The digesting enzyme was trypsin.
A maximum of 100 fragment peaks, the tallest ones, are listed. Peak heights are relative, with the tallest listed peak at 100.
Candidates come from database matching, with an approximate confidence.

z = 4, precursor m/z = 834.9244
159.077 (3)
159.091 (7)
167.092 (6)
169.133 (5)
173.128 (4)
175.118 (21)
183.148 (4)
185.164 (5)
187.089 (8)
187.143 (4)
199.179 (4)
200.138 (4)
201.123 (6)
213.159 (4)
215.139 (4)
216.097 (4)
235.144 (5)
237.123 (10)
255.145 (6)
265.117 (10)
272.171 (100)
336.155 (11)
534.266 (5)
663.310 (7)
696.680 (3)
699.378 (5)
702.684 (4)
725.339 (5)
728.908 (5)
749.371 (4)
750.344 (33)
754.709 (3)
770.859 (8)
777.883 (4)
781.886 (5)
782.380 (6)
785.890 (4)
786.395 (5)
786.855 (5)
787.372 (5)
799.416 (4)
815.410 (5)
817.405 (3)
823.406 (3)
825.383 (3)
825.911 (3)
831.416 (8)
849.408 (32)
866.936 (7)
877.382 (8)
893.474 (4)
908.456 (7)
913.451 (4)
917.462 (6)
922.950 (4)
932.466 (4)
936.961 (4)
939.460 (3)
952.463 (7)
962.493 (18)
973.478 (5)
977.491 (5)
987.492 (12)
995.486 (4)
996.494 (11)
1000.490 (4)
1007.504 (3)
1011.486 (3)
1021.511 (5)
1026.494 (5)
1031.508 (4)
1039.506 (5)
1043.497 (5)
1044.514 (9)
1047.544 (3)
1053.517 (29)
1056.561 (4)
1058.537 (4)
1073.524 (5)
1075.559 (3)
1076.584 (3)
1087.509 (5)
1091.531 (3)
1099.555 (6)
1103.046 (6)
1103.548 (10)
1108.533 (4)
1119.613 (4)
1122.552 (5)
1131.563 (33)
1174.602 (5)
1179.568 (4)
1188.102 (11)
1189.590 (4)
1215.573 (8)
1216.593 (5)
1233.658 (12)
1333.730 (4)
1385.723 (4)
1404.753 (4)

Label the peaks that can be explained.
175.118  y1
272.171  y2
534.266  y4
663.310  y5
750.344  y6
849.408  y7
962.493  y8
1087.509  b9
1215.573  b10
725.339  b12++
781.886  b13++
831.416  b14++
866.936  b15++
917.462  b16++
996.494  b18++
1053.517  b19++
702.684  b19+++
1103.046  b20++
1131.563  b21++
754.709  b21+++
1188.102  b22++
255.145  y2-NH3
1058.537  y9-NH3
908.456  b16-H2O++
936.961  b17-H2O++
987.492  b18-H2O++
1044.514  b19-H2O++
1122.552  b21-H2O++
235.144  a2
159.077  internal TG
185.164  internal LV-CO
213.159  internal LV
216.097  internal TN
782.380  b13++ 13C
1103.548  b20++ 13C

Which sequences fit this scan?
VYC(+57.02)M(+15.99)VAHPLQPHLVATGTNVGIIVSEFDPR - 0.98

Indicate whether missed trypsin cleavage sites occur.
No, none.

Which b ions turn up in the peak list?
b9, b10, b12, b13, b14, b15, b16, b18, b19, b20, b21 and b22.